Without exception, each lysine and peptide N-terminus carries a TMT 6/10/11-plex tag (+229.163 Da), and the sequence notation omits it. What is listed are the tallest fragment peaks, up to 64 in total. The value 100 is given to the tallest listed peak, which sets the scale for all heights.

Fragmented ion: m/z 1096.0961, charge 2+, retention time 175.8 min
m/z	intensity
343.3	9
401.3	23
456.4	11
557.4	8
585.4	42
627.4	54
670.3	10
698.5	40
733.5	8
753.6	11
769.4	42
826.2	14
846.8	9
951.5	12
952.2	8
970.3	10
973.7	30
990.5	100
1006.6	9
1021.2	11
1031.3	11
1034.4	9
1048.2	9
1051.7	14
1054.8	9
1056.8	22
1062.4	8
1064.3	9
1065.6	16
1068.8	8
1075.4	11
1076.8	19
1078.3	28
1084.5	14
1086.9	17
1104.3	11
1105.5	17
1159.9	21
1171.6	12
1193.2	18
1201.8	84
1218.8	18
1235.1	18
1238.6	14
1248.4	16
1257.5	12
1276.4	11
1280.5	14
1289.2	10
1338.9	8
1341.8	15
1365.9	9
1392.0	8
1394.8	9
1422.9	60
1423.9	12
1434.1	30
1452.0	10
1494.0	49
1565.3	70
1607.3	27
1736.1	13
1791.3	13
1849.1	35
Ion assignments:
401.3,y3
627.4,y5
990.5,y8
1105.5,y9
1218.8,y10
1365.9,y11
1422.9,y12
1494.0,y13
1736.1,y15
1849.1,y16
343.3,b1
456.4,b2
585.4,b3
698.5,b4
769.4,b5
973.7,b7
1086.9,b8
1201.8,b9
1452.0,b11
1565.3,b12
1791.3,b14
1068.8,b8-H2O
557.4,a3
1423.9,y12 13C
Leading candidate: IIELAGFLDSYIPEPER (99%)
Mods: only the fixed ones
Chemical formula: C99[13C]4H160N21[15N]O30
Monoisotopic mass: 2190.1775 Da
Mass error: +0.1 ppm
Explained intensity: 59%
Bonds covered: 12 of 16
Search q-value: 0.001
Order not shown by the fragments: S10-Y11, P13-E14, P15-R17

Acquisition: The proteins were cleaved with trypsin. Mass spectrometer: Orbitrap Fusion Lumos. Fragmentation method: CID. Low-resolution MS/MS; allow 0.5 m/z on fragment masses.